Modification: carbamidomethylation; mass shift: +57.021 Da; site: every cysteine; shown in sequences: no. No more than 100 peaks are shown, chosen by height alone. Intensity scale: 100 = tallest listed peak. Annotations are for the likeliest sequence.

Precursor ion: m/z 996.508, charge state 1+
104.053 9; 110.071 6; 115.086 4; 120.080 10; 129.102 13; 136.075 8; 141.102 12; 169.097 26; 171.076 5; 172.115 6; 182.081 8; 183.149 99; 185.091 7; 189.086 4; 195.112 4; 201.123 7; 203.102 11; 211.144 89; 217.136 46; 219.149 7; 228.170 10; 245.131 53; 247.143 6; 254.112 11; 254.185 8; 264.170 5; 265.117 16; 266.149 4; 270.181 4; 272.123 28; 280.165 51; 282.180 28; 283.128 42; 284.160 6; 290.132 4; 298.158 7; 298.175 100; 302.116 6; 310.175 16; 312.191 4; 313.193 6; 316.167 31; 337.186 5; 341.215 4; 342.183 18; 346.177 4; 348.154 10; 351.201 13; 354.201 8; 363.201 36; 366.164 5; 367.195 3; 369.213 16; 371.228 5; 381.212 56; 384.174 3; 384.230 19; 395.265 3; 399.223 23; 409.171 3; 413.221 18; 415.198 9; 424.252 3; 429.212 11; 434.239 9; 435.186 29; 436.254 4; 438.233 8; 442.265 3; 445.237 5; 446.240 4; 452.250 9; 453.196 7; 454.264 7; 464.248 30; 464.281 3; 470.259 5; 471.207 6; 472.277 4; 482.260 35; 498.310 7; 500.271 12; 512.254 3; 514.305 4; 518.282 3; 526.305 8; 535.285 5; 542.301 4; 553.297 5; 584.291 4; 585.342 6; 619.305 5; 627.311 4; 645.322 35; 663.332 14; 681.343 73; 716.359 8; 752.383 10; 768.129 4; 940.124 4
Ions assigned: imm. M (104.053); imm. Y (136.075); y1+ (182.081); a2+ (217.136); b2+ (245.131); y2-H2O+ (265.117); internal STT-H2O (272.123); internal PLS-H2O (280.165); internal LAP (282.180); y2+ (283.128); internal STT (290.132); internal PLS (298.175); b3+ (316.167); y3-H2O+ (366.164); internal APLS (369.213); y3+ (384.174); internal LAPL (395.265); internal PLST (399.223); b4+ (413.221); y4-H2O+ (453.196); y4+ (471.207); a5+ (498.310); internal PLSTT (500.271); b5+ (526.305); y5+ (584.291); y6-H2O+ (663.332); y6+ (681.343); y7+ (752.383)
Assignment: MLAPLSTTY, near certain
Formula: C45H73N9O14S
Calculated mass: 995.4998 Da
Matched intensity: 43%
From protein: Monocarboxylate transporter 1 (SLC16A1, P53985)
Observed mass: 995.501 Da
Order not fixed by the main ion series: M1-L2

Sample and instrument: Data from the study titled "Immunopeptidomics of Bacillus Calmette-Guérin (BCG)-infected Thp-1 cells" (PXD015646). The study looks for mycobacterial peptides presented by HLA molecules on THP-1 macrophages infected with BCG, to find new tuberculosis vaccine antigens. HLA class I (W6/32) peptides were eluted from infected cells under several conditions (live or heat-killed BCG, with or without IFN-gamma plus anti-IL10, harvested at 1 or 7 days). Each sample was split into two HPLC fraction pools. Enzyme field: none; sample not digested. Tandem mass spectra were obtained on Orbitrap Fusion Lumos.